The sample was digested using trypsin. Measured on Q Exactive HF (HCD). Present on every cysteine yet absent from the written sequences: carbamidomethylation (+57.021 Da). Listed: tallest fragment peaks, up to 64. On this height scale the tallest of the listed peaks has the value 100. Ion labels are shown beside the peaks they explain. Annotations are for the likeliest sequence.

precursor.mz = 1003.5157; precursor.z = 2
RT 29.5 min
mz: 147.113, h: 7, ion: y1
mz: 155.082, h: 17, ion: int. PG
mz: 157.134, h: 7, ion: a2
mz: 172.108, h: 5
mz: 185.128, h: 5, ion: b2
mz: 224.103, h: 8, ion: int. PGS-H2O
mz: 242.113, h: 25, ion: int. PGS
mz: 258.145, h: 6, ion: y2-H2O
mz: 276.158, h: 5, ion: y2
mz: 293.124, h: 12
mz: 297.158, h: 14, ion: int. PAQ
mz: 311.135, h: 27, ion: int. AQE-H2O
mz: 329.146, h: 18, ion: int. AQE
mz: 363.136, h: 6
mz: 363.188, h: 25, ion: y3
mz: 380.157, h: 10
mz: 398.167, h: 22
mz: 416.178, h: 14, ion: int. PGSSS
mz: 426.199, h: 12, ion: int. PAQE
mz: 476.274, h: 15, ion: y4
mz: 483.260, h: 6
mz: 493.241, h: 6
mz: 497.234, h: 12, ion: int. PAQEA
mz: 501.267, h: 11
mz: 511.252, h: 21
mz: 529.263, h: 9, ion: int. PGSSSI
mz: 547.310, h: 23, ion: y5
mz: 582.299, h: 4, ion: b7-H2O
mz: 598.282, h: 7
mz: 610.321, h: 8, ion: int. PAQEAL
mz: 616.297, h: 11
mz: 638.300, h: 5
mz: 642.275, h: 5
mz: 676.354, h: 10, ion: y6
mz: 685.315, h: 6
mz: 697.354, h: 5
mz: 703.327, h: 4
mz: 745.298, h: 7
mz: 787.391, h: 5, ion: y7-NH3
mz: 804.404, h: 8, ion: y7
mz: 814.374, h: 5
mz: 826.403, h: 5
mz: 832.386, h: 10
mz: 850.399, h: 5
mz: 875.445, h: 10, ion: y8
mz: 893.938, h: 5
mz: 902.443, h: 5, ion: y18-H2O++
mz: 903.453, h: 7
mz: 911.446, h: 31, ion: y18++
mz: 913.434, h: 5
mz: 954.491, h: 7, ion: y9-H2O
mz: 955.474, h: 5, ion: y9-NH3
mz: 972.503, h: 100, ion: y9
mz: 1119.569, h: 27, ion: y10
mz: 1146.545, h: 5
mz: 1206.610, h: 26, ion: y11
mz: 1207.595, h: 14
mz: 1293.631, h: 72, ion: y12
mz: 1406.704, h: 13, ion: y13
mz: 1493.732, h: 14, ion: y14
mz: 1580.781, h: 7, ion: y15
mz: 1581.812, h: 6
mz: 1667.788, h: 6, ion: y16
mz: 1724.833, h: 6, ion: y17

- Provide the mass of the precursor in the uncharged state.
  2005.017 Da [(m/z − 1.00728) × 2].

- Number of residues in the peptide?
  Residue count: 20.

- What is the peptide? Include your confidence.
  ALPGSSSISSFPAQEALSEK
Chance of being right: 90%
Lower-ranked matches: none found